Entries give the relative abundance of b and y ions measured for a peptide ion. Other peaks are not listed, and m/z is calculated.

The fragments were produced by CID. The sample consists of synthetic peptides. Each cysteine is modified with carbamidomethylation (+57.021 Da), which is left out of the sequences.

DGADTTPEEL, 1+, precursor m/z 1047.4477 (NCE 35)
487.2399 999 y4
561.2151 120 b6
588.2875 140 y5
689.3352 50 y6
787.3104 50 b8
804.3622 50 y7
916.3530 410 b9

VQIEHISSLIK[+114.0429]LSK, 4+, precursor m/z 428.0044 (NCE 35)
147.1128 70 y1
197.1271 10 y4^3
228.1343 210 b2
234.1448 300 y2
234.8218 40 y5^3
272.5165 10 y6^3
295.1870 160 y4^2
304.1635 30 b5^2
330.5378 10 y8^3
341.2183 40 b3
347.2289 490 y3
351.7291 110 y5^2
360.7056 30 b6^2
368.2325 30 y9^3
404.2216 20 b7^2
408.2711 90 y6^2
413.9188 709 y10^3
447.7376 60 b8^2
451.7871 30 y7^2
454.9295 350 b11^3
456.9330 70 y11^3
470.2609 20 b4
492.6242 200 b12^3
495.3031 999 y8^2
504.2797 310 b9^2
521.6349 110 b13^3
537.3139 130 y13^3
551.8452 120 y9^2
560.8217 100 b10^2
589.3668 430 y4
607.3198 50 b5
620.3746 30 y10^2
681.8906 20 b11^2
684.8959 80 y11^2
702.4509 40 y5
894.4680 70 b8
989.5990 20 y8
1007.5520 80 b9
1120.6361 20 b10

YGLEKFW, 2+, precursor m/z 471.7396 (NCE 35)
205.0972 310 y1
221.0921 699 b2
296.1605 10 b5^2
334.1761 250 b3
352.1656 220 y2
361.6972 310 y5^2
369.6947 20 b6^2
390.2080 60 y6^2
463.2187 599 b4
480.2605 280 y3
591.3137 140 b5
609.3031 999 y4
722.3872 989 y5
738.3821 609 b6
779.4086 709 y6

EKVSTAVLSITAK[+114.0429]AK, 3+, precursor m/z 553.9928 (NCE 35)
218.1499 90 y2
230.6475 10 y3^2
258.1448 40 b2
266.1661 20 y4^2
316.6899 120 y5^2
357.2133 50 b3
358.2029 20 b7^2
373.2320 70 y6^2
414.7449 90 b8^2
416.7480 140 y7^2
444.2453 70 b4
458.2609 130 b9^2
460.2878 330 y3
473.2900 270 y8^2
514.8030 160 b10^2
522.8242 70 y9^2
531.3250 549 y4
545.2930 480 b5
558.3428 20 y10^2
565.3268 50 b11^2
600.8453 50 b12^2
608.8666 30 y11^2
616.3301 40 b6
632.3726 999 y5
652.3826 100 y12^2
701.9169 290 y13^2
715.3985 110 b7
721.9143 220 b13^2
745.4567 280 y6
757.4329 200 b14^2
765.9643 60 y14^2
828.4825 80 b8
832.4887 250 y7
915.5146 30 b9
945.5728 20 y8
1028.5986 20 b10

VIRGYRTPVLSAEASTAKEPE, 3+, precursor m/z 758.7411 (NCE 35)
245.1132 110 y2
502.2508 10 y4
666.3381 20 y13^2
714.8644 10 y14^2
721.9094 120 b13^2
800.9439 40 b15^2
832.4047 10 y8
843.4388 20 y16^2
851.4678 110 b16^2
886.9863 500 b17^2
943.5472 150 b8
951.0338 929 b18^2
953.4813 30 y18^2
1015.5551 999 b19^2
1064.0814 30 b20^2

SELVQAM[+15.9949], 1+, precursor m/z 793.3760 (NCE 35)
237.0903 60 y2
330.1660 240 b3
365.1489 629 y3
429.2344 380 b4
464.2173 320 y4
557.2930 470 b5
577.3014 280 y5
628.3301 999 b6
706.3440 20 y6

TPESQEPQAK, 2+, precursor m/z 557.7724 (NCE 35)
199.1077 134 b2
286.6556 10 y5^2
328.1503 175 b3
350.6848 227 y6^2
394.2009 21 y7^2
415.1823 330 b4
443.2613 62 y4
458.7222 51 y8^2
507.2485 989 y9^2
543.2409 216 b5
572.3038 62 y5
672.2835 51 b6
700.3624 999 y6
769.3363 93 b7
787.3945 546 y7
897.3948 41 b8
916.4371 278 y8
968.4319 103 b9
1013.4898 21 y9

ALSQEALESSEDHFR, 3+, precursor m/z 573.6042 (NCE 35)
185.1284 30 b2
439.1936 20 y7^2
503.7149 20 y8^2
529.2617 10 b5
560.2569 30 y9^2
595.7755 70 y10^2
660.2968 100 y11^2
724.3260 70 y12^2
767.8420 999 y13^2

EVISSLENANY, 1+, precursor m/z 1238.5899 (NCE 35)
429.2344 20 b4
481.2041 20 y4
516.2664 30 b5
610.2467 70 y5
629.3505 100 b6
723.3308 80 y6
758.3931 190 b7
810.3629 90 y7
872.4360 170 b8
897.3948 200 y8
943.4731 999 b9
1010.4789 190 y9
1057.5160 490 b10

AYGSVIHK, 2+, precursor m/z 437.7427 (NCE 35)
147.1128 50 y1
235.1077 190 b2
284.1717 30 y2
292.1292 40 b3
320.6925 120 y6^2
364.6899 10 b7^2
379.1612 30 b4
397.2558 70 y3
402.2242 260 y7^2
478.2296 20 b5
496.3242 40 y4
583.3562 90 y5
591.3137 30 b6
640.3777 999 y6
728.3726 110 b7
803.4410 20 y7

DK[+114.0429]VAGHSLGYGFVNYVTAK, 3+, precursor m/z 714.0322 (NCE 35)
218.1499 10 y2
293.1532 10 b5^2
319.1976 150 y3
348.1898 10 y6^2
358.1721 100 b2
361.6826 10 b6^2
397.7240 40 y7^2
405.1987 30 b7^2
418.2660 90 y4
457.2405 120 b3
461.7407 160 b8^2
471.2582 80 y8^2
490.2514 150 b9^2
499.7689 80 y9^2
528.2776 100 b4
571.7831 569 b10^2
581.3293 270 y5
585.2991 40 b5
600.2938 430 b11^2
609.8113 60 y11^2
666.3533 60 y12^2
673.8280 999 b12^2
695.3723 769 y6
722.3580 50 b6
723.3622 210 b13^2
778.3988 40 y14^2
780.3837 150 b14^2
794.4407 709 y7
806.9095 190 y15^2
809.3900 60 b7
842.4281 200 y16^2
861.9153 90 b15^2
891.9623 679 y17^2
911.4496 120 b16^2
922.4741 140 b8
941.5091 320 y8
961.9734 90 b17^2
979.4955 150 b9
997.4919 50 b18^2
998.5306 809 y9
1013.0312 20 y18^2
1142.5588 60 b10
1161.5939 80 y10
1199.5803 50 b11
1218.6154 220 y11
1331.6995 20 y12
1346.6488 20 b12
1418.7314 10 y13

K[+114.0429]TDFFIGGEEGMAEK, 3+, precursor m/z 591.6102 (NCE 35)
276.1554 80 y2
303.6477 20 b4^2
332.6522 40 y6^2
344.1928 20 b2
347.1925 170 y3
377.1819 70 b5^2
397.1735 70 y7^2
425.6842 140 y8^2
433.7240 340 b6^2
454.1949 689 y9^2
459.2198 60 b3
462.2347 280 b7^2
478.2330 999 y4
490.7455 110 b8^2
510.7370 230 y10^2
535.2545 519 y5
555.2667 410 b9^2
584.2712 40 y11^2
606.2882 120 b4
619.7880 529 b10^2
648.2988 150 b11^2
657.8054 40 y12^2
664.2971 400 y6
713.8190 230 b12^2
715.3188 90 y13^2
749.3376 170 b13^2
753.3566 619 b5
765.8427 70 y14^2
793.3397 240 y7
813.8589 290 b14^2
850.3611 250 y8
866.4407 450 b6
907.3826 579 y9
923.4622 110 b7
980.4836 20 b8
1020.4666 30 y10

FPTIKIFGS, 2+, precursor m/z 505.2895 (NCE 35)
163.0713 20 y2
245.1284 240 b2
310.1397 30 y3
332.7050 20 y6^2
346.1761 40 b3
383.2289 70 y7^2
423.2238 150 y4
424.2574 10 b7^2
431.7553 999 y8^2
452.7682 30 b8^2
459.2602 60 b4
551.3188 220 y5
587.3552 20 b5
664.4028 150 y6
700.4392 80 b6
765.4505 559 y7
847.5076 70 b7
862.5033 60 y8
904.5291 30 b8